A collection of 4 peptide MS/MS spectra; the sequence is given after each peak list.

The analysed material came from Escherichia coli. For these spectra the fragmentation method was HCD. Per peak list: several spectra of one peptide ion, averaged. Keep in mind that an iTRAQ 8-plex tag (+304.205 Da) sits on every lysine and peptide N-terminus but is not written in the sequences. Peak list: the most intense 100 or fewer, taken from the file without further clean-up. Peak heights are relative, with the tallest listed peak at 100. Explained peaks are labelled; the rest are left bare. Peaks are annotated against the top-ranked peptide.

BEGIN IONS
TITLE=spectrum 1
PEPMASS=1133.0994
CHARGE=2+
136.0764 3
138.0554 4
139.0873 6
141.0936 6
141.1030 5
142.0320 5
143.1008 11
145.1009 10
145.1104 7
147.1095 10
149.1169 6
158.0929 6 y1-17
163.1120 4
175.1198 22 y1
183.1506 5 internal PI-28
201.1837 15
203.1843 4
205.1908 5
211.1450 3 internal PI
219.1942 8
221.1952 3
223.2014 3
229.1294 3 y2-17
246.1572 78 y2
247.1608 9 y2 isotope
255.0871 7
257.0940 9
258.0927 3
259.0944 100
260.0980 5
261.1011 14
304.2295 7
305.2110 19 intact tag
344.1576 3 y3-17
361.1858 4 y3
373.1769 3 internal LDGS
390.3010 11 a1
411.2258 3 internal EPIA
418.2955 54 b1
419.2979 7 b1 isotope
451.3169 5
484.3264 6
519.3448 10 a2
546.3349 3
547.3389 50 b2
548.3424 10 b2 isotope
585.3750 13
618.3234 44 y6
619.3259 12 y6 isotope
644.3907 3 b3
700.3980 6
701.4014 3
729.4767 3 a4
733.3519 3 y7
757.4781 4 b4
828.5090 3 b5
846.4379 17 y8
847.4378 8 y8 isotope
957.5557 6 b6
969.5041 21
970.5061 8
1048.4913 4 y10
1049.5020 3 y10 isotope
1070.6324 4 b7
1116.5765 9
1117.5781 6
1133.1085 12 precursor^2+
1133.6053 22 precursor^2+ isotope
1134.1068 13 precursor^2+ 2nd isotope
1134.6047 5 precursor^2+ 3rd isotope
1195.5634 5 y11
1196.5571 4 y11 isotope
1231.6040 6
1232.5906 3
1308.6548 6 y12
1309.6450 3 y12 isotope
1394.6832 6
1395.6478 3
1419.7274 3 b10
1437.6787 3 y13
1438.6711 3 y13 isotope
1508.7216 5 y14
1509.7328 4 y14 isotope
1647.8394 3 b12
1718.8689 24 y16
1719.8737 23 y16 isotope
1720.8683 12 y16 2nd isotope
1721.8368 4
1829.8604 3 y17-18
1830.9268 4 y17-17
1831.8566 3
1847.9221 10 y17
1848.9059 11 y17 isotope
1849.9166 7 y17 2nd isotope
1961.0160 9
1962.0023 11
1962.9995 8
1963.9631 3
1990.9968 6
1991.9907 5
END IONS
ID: IEPIAELFSDLDGSIDAR (99%)
Calculated mass: 2264.1843 Da

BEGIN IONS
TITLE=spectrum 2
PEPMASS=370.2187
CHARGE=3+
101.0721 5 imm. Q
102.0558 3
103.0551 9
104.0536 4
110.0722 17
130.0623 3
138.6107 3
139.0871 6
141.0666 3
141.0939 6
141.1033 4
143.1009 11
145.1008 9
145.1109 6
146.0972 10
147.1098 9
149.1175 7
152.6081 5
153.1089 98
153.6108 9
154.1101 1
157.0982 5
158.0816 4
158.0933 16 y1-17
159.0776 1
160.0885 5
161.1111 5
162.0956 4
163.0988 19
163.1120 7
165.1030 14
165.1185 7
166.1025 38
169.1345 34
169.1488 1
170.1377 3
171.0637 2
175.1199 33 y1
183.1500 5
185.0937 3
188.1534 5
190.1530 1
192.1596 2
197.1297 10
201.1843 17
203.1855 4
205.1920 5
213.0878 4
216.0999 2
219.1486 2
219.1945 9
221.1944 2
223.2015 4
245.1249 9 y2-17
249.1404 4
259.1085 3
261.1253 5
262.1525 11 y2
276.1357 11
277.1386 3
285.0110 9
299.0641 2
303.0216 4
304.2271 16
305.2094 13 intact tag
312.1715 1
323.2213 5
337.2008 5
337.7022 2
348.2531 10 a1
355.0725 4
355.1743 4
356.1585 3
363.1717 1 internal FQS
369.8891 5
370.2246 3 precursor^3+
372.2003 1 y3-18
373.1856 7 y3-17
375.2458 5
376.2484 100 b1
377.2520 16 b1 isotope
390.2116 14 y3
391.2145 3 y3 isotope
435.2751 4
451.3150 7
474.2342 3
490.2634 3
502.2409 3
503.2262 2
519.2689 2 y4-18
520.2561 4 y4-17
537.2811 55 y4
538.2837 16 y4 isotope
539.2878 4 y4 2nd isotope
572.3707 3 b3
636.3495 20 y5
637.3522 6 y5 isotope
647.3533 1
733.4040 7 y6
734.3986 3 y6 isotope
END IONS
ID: APVFQSR (99%)
Calculated mass: 1107.6343 Da

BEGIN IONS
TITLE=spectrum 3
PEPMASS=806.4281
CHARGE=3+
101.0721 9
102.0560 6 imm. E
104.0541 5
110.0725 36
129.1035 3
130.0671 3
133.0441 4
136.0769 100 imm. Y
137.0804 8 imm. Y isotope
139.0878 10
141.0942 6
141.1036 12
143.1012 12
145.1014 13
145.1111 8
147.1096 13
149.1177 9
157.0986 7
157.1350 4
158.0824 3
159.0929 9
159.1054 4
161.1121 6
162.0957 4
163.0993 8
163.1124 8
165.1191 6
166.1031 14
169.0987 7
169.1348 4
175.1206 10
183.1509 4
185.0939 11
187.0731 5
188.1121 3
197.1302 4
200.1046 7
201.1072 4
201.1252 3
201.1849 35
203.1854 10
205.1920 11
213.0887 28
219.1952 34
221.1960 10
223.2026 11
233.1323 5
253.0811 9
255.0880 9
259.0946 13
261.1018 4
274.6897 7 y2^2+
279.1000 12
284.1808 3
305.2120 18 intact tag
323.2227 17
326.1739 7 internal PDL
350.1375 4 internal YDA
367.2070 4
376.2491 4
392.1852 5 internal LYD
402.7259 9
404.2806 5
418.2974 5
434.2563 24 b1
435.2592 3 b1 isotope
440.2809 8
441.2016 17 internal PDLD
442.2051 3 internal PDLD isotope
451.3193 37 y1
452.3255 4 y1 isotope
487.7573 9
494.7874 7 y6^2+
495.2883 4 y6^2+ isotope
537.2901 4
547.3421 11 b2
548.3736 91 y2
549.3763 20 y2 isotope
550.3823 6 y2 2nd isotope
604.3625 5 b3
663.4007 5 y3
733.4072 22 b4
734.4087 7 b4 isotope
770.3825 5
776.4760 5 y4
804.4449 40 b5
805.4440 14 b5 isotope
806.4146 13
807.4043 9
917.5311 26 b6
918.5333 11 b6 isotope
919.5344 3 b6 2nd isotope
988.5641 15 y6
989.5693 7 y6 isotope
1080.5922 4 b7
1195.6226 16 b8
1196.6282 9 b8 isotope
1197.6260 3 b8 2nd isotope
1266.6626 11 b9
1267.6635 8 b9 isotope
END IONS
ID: EIGEALYDAYPDLDPK (99%)
Calculated mass: 2416.2623 Da

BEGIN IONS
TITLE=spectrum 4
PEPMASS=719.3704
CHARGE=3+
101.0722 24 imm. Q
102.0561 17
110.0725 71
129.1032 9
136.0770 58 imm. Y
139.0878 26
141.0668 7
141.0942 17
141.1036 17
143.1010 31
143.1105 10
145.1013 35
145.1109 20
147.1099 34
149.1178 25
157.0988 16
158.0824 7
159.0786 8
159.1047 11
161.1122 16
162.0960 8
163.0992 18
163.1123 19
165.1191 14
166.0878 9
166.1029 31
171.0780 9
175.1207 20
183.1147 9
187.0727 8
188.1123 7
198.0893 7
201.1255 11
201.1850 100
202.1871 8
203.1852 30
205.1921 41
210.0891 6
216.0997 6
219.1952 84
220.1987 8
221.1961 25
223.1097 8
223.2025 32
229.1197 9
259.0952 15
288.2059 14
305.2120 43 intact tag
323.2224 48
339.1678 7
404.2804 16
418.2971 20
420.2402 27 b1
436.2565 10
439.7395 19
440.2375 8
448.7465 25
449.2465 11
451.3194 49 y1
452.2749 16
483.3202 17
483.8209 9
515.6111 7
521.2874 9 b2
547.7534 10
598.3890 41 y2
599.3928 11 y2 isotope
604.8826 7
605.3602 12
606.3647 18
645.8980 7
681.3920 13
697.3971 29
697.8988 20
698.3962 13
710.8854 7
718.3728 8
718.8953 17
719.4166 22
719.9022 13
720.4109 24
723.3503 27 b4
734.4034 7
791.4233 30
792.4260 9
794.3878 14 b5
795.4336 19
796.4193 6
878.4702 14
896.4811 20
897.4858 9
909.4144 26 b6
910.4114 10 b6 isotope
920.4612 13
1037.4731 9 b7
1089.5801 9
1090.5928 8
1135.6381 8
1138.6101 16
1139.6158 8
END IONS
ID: DTSDADQGTSYLFK (99%)
Calculated mass: 2155.0895 Da